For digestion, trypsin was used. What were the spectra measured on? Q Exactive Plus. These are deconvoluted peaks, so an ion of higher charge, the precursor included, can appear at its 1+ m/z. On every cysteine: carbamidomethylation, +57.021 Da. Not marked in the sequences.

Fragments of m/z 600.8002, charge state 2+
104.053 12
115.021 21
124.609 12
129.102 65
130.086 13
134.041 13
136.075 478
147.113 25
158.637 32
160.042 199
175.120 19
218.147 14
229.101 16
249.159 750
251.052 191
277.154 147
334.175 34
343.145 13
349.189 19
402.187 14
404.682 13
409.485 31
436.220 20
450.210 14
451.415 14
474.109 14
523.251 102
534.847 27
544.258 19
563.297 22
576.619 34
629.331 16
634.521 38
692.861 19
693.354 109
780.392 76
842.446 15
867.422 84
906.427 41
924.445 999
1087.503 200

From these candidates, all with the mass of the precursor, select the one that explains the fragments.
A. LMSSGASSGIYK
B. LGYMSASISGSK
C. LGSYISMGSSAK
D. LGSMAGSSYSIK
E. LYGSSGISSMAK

The answer is E, LYGSSGISSMAK. Count the b and y ions that match: 3 for A, 5 for B, 5 for C, 3 for D and 13 for E.

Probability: 99%
Assigned peaks: imm M 104.053, y1-H2O 129.102, y1-NH3 130.086, imm Y 136.075, y1 147.113, y2 218.147, a2 249.159, b2 277.154, b3 334.175, y3 349.189, y4 436.220, y5 523.251, y11++ 544.258, y7 693.354, y8 780.392, y9 867.422, y10-H2O 906.427, y10 924.445, y11 1087.503